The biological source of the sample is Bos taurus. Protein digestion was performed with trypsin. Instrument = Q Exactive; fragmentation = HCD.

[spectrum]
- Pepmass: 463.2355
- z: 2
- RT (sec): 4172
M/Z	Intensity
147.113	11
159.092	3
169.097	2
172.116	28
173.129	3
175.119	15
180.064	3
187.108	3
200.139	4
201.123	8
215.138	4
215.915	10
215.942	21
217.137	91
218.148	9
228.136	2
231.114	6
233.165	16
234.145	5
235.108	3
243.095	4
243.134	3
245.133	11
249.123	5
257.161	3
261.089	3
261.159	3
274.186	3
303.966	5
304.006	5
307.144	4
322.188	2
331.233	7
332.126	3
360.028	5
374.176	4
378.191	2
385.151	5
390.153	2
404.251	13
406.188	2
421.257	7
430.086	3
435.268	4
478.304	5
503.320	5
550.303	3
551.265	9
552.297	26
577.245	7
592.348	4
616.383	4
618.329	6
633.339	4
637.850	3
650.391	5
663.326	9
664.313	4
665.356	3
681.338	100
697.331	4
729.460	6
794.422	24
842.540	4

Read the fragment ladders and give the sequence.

At charge 2+, a precursor m/z of 463.2355 gives a neutral mass of 924.456 Da.

y ladder, starting at 19.018 for water plus a proton, read from the C-terminus:
y1 175.119: +156.101 = R
y2 274.186: +99.067 = V
y3 421.257: +147.071 = F
y4 552.297: +131.040 = M
y5 681.338: +129.041 = E
y6 794.422: +113.084 = L/I
Difference between MH+ and the last y ion: 131.04 = M

b ions in order from the N-terminus, measured from a proton (1.007):
b2 245.133: +244.126 = perhaps F + P, or L/I + M (order unknown)
b3 374.176: +129.043 = E

The peptide in the match is MIEMFVR, at 924.456 Da by calculation. The ladders do not distinguish L from I.

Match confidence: confident
Fragment ions: y1 (175.119), y2 (274.186), y3 (421.257), y4 (552.297), y5 (681.338), y6 (794.422), b2 (245.133), b3 (374.176), y2-NH3 (257.161), y5-H2O (663.326), y5-NH3 (664.313), a2 (217.137), internal IE-CO (215.138), internal IE (243.134), internal EM (261.089)